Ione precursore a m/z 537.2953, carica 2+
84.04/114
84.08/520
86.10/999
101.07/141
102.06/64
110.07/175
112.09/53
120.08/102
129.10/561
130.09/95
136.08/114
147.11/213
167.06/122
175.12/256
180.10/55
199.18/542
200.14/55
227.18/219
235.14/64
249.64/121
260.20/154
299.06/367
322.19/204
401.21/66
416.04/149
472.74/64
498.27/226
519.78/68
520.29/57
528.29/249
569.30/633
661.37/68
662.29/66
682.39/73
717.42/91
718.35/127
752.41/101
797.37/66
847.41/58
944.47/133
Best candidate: QDLVKDDIK
Assignment confidence: 0.80
Alternative assignments: something else [0.20]
Neutral mass: 1072.576 Da
Peak annotations: 84.04 is imm(Q-17), 84.08 is imm(K-17), 86.10 is imm(L/I), 101.07 is a1, 129.10 is y1-18, 130.09 is y1-17, 147.11 is y1, 260.20 is y2, 528.29 is precursor-18^2+, 717.42 is y6, 797.37 is b7-17

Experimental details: Species in the dataset: Homo sapiens and Mus musculus. Digestion was done with trypsin. The experiment used Q Exactive as its mass spectrometer.